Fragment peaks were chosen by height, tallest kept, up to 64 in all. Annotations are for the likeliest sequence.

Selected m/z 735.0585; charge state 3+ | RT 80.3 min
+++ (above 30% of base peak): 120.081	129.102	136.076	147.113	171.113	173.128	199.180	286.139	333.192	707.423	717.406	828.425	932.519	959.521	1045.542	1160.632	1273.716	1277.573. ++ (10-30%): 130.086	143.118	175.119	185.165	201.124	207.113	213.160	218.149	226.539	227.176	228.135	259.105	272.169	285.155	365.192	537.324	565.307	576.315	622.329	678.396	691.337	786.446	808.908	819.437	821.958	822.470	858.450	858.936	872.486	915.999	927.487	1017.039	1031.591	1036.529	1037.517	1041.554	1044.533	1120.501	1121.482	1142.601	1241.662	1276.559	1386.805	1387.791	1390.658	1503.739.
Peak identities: 147.113 (y1 +K); 333.192 (y2 +W); 576.315 (y4 +KD); 691.337 (y5 +D); 819.437 (y6 +K); 932.519 (y7 +L); 1031.591 (y8 +V); 1160.632 (y9 +E); 1273.716 (y10 +I); 1386.805 (y11 +L); 786.446 (y13++ +NA); 821.958 (y14++ +A); 872.486 (y15++ +T); 915.999 (y16++ +S); 959.521 (y17++ +S); 1017.039 (y18++ +D); 1045.542 (y19++ +G); 171.113 (b2 +IG); 286.139 (b3 +D); 129.102 (y1-H2O); 130.086 (y1-NH3); 1036.529 (y19-H2O++); 927.487 (b18-NH3++); 143.118 (a2); 185.165 (VL-CO internal); 199.180 (LI-CO internal); 213.160 (VL internal); 227.176 (LI internal)
Likeliest peptide: IGDSSTANALIEVLKDKDWK [99%]
Mods: none | Calculated mass: 2202.1532 Da | Precursor error: +0.2 ppm | Share of listed intensity explained: 54% | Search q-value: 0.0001 | Species: Fervidobacterium pennivorans | Observed mass: 2202.154 Da | Stretches of unproven order: N8-A9, K17-D18

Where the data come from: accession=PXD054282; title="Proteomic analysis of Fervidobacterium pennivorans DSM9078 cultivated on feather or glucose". Species: Fervidobacterium pennivorans DSM 9078. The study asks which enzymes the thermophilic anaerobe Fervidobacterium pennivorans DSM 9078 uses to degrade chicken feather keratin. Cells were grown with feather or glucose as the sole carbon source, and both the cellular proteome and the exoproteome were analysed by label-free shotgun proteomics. Experimental condition: strain: DSM 9078; genome: CP003260. For digestion, trypsin was used. Recorded on Orbitrap Exploris 480.